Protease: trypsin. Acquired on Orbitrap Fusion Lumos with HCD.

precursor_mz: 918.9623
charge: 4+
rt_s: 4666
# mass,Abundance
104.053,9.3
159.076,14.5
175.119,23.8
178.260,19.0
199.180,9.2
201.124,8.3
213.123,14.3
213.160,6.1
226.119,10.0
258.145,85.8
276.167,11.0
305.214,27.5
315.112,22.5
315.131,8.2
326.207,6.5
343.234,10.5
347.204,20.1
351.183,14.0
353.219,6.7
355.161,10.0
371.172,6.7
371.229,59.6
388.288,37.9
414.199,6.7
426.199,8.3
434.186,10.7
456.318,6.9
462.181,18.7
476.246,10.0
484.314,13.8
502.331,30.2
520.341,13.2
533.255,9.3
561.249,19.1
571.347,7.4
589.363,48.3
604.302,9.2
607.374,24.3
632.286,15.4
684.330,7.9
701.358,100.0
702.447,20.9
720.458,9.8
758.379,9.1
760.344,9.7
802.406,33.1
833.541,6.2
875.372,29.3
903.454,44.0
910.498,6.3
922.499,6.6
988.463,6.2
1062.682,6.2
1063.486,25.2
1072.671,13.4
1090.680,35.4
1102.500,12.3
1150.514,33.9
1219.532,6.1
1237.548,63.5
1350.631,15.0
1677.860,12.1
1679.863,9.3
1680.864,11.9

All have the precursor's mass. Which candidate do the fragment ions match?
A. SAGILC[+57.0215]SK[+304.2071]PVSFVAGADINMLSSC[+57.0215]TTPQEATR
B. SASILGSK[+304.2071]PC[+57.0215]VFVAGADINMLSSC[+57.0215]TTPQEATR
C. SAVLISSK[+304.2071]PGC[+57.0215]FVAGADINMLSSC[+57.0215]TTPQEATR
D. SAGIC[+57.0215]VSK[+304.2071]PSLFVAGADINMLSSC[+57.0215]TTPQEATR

Candidate C. Number of matched b and y ions: 14 for A, 14 for B, 19 for C and 14 for D.

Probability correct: 99%
Matched peaks: immonium M 104.053 | b2 159.076 | y1 175.119 | internal-IS 201.124 | internal-VL 213.160 | internal-PQ 226.119 | b3 258.145 | y2 276.167 | intact tag 305.214 | internal-PGC[+57.0215] 315.112 | internal-AGAD 315.131 | a4 343.234 | y3 347.204 | y6++ 351.183 | b4-H2O 353.219 | internal-PQE 355.161 | b4 371.229 | internal-ADIN 414.199 | internal-PQEA 426.199 | a5 456.318 | internal-PGC[+57.0215]F 462.181 | y4 476.246 | b5 484.314 | internal-SK[+304.2071]-H2O 502.331 | internal-SK[+304.2071] 520.341 | internal-PGC[+57.0215]FV 561.249 | b6 571.347 | internal-SSK[+304.2071]-H2O 589.363 | y5 604.302 | internal-SSK[+304.2071] 607.374 | internal-PGC[+57.0215]FVA 632.286 | y6-NH3 684.330 | y6 701.358 | internal-ISSK[+304.2071] 720.458 | y7 802.406 | y8 903.454 | a8 1062.682 | y9 1063.486 | b8-H2O 1072.671 | b8 1090.680 | y10 1150.514 | y11-H2O 1219.532 | y11 1237.548 | y12 1350.631